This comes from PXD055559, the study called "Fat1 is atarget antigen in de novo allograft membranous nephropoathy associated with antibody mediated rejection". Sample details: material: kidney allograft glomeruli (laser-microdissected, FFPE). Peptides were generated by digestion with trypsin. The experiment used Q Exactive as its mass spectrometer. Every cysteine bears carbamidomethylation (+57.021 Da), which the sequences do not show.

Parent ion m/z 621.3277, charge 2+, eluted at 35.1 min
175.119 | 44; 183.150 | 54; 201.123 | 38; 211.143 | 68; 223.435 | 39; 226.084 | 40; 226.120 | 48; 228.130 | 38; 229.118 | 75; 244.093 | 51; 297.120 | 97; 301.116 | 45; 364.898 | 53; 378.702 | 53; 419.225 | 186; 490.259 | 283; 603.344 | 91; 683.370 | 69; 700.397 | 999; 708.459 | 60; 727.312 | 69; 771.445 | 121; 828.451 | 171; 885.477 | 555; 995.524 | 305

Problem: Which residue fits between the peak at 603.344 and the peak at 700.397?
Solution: With a residue mass of 97.053, proline (P) matches the gap of 97.053.

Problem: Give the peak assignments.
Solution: 700.397 (y7) | 885.477 (y10) | 995.524 (y11-18) | 490.259 (y5) | 419.225 (y4) | 828.451 (y9) | 771.445 (y8) | 603.344 (y6) | 229.118 (b2) | 683.370 (y7-17) | 211.143 (internal PL) | 183.150 (internal PL-28) | 244.093 (internal DQ) | 226.120 (internal GAP) | 201.123 (a2)

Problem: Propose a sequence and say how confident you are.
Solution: LDQGGAPLAGTNK 99%